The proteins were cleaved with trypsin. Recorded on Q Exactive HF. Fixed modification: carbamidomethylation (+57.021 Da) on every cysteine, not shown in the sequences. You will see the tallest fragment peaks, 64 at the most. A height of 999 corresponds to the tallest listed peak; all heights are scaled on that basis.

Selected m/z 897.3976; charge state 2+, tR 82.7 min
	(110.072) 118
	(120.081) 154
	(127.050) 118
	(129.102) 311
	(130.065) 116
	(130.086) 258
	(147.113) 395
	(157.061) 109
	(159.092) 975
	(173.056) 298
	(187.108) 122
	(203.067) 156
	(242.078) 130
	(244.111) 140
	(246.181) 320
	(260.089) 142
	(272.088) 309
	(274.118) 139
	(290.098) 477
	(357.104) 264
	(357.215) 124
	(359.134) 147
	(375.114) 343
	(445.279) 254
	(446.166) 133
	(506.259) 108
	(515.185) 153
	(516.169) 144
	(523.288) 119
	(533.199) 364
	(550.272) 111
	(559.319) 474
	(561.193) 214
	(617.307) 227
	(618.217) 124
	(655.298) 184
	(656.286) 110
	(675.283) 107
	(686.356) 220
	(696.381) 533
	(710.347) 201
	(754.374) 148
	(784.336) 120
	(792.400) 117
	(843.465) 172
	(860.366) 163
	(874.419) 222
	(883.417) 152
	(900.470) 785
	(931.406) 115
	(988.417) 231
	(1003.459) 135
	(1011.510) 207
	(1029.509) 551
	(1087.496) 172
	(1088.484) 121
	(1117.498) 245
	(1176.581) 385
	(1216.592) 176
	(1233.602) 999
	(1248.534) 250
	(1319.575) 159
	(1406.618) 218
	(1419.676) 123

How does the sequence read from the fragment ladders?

The neutral mass is 1792.781 Da for the 2+ precursor at m/z 897.3976.

Reading from the C-terminal end, the y series starts at water plus a proton (19.018):
y1 147.113: +128.095 = K
y2 246.181: +99.068 = V
y4 445.279: +199.098 = a gap that may be A + Q (this step gives no order)
y5 559.319: +114.040 = N
y6 696.381: +137.062 = H
y8 900.470: +204.089 = a gap that may be F + G (this step gives no order)
y9 1029.509: +129.039 = E
y10 1176.581: +147.072 = F
y11 1233.602: +57.021 = G
y12 1419.676: +186.074 = W
The gap from the last y ion to the whole peptide (MH+) is 374.11, which corresponds to a gap that this step does not resolve

b ions in order from the N-terminus, measured from a proton (1.007):
b2 173.056: +172.049 = a gap that may be D + G (this step gives no order)
b3 260.089: +87.033 = S
b4 375.114: +115.025 = D
b5 561.193: +186.079 = W
b6 618.217: +57.024 = G

So far the sequence reads {172.049}SDWGFE{204.089}HN{199.098}VK, with masses in place of the unread parts.

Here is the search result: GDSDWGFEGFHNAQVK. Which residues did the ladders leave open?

172.049 = GD (calculated 172.048)
204.089 = GF (calculated 204.090)
199.098 = AQ (calculated 199.096)
Whole peptide: calculated 1792.781 Da, measured 1792.781.

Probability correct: 0.99
Explained peaks: 1233.602 y11+, 159.092 imm(W), 900.470 y8+, 1029.509 y9+, 696.381 y6+, 559.319 y5+, 147.113 y1+, 1176.581 y10+, 533.199 a5+, 375.114 b4+, 246.181 y2+, 129.102 y1-H2O+, 173.056 b2+, 357.104 b4-H2O+, 130.086 y1-NH3+, 445.279 y4+, 617.307 y11++, 561.193 b5+, 1011.510 y9-H2O+, 710.347 y12++, 1216.592 y11-NH3+, 860.366 y15-NH3++, 203.067 DS internal, 120.081 imm(F), 359.134 DWG internal, 260.089 b3+, 244.111 WG internal, 446.166 SDWG internal, 242.078 b3-H2O+, 618.217 b6+, 357.215 y3-NH3+, 1419.676 y12+, 110.072 imm(H), 506.259 y9-H2O++